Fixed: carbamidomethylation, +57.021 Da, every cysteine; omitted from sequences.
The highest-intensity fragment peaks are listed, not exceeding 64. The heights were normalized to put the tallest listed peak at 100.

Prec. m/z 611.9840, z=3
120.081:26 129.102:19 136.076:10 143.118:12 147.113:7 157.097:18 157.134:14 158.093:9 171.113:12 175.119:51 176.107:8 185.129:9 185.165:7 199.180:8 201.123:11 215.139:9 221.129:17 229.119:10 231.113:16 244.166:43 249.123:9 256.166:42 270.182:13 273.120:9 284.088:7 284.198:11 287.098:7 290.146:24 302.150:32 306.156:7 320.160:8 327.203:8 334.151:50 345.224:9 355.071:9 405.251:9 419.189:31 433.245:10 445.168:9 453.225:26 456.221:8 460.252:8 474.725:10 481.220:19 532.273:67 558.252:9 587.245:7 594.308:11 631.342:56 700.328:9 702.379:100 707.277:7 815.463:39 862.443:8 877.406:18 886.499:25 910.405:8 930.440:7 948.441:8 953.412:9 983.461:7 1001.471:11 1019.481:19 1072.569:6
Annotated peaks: y6 at 702.379, y4 at 532.273, y5 at 631.342, y1 at 175.119, int(AAL) at 256.166, y7 at 815.463, b3-18 at 302.150, y3 at 419.189, imm F at 120.081, y8 at 886.499, y2 at 290.146, b11 at 1019.481, b9 at 877.406, a2 at 221.129, b2-18 at 231.113, int(AL-28) at 157.134, int(LG) at 171.113, int(LG-28) at 143.118, b11-18 at 1001.471, int(LAV) at 284.198, b4 at 433.245, int(AL) at 185.129, b2 at 249.123, y1-17 at 158.093, y2-17 at 273.120, a4 at 405.251, b3 at 320.160, b10 at 948.441, int(AALA) at 327.203, b10-18 at 930.440, y10 at 1072.569
Candidates:
* FTALGSGQDAALAVLEDR: confident, 99%
Modified residues: none; Molecular formula: C79H128N22O28; Explained intensity: 64%; Cleavages seen: 13 of 17; Species: Homo sapiens; Order not shown by the fragments: F1-T2, G5-Q8

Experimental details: The sample analysed here came from Homo sapiens. Recorded for this sample: clinical group: histologically normal; time: adult; material: CD4+ T cells; extract: basic reversed-phase peptide fractionation; method: basic reversed-phase fractionation, LTQ Orbitrap Elite; fraction: 12. Tandem mass spectra were obtained by HCD.